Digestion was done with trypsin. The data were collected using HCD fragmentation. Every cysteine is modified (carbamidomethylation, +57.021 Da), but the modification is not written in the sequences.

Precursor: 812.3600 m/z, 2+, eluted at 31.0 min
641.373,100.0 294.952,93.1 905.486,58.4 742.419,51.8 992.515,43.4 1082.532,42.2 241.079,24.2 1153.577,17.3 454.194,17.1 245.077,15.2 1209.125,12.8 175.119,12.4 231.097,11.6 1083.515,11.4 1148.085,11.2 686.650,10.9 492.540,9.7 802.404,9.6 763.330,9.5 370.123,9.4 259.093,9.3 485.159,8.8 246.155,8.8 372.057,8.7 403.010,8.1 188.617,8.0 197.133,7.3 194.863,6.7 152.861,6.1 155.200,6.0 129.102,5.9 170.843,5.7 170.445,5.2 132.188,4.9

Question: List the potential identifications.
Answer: EEEDESYTPVQAAR, confident

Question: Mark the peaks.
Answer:
175.119 → y1+
246.155 → y2+
641.373 → y6+
742.419 → y7+
905.486 → y8+
992.515 → y9+
259.093 → b2+
241.079 → b2-H2O+
370.123 → b3-H2O+
231.097 → a2+
245.077 → int(ED)

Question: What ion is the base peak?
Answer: Peak at m/z 641.373, assigned y6+: the last 6 residues (PVQAAR), charge 1+.

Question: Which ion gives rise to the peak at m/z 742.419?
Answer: m/z 742.419 corresponds to y7+, i.e. the last 7 residues (TPVQAAR), charge 1+.